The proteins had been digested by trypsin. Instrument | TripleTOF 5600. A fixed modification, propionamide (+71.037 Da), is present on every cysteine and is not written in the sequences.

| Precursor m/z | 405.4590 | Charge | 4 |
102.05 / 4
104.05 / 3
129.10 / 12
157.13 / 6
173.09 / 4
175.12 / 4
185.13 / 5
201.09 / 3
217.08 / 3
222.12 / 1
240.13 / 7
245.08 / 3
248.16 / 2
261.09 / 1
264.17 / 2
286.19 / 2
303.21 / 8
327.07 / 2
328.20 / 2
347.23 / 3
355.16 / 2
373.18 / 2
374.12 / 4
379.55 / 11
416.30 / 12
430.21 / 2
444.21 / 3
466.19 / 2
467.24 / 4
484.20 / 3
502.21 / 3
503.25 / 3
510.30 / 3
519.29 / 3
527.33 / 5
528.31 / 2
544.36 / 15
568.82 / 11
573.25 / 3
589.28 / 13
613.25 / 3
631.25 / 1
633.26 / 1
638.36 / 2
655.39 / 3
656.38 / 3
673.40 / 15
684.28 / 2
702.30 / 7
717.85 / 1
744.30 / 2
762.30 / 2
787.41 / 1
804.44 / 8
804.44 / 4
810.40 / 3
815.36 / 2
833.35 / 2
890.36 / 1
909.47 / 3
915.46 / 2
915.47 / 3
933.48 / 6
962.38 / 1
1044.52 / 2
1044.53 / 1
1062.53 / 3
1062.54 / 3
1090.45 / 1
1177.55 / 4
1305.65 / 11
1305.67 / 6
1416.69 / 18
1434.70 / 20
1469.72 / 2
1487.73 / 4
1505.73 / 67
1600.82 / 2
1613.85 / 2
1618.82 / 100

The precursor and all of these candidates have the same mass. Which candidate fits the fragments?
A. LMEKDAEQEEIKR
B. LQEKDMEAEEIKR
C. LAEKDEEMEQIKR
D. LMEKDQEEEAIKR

Choice C, LAEKDEEMEQIKR. Matches (b and y ions) = 4 for A, 6 for B, 17 for C and 6 for D.

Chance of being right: 99%
Annotation: 102.05 -> imm E, 104.05 -> imm M, 157.13 -> a2, 173.09 -> internal-AE-CO, 175.12 -> y1, 185.13 -> b2, 201.09 -> internal-AE, 217.08 -> internal-DE-CO, 245.08 -> internal-DE, 261.09 -> internal-EM, 264.17 -> y4-NH3 2+, 286.19 -> y2-NH3, 303.21 -> y2, 328.20 -> y5-H2O 2+, 374.12 -> internal-DEE, 416.30 -> y3, 444.21 -> internal-AEKD, 467.24 -> y7 2+, 502.21 -> internal-EKDE, 527.33 -> y4-NH3, 544.36 -> y4, 589.28 -> y9 2+, 655.39 -> y5-H2O, 656.38 -> y5-NH3, 673.40 -> y5, 717.85 -> y11 2+, 787.41 -> y6-NH3, 804.44 -> y6, 815.36 -> b7, 915.47 -> y7-H2O, 933.48 -> y7, 1044.52 -> y8-H2O, 1062.53 -> y8, 1177.55 -> y9, 1305.65 -> y10, 1416.69 -> y11-H2O, 1434.70 -> y11, 1487.73 -> y12-H2O, 1505.73 -> y12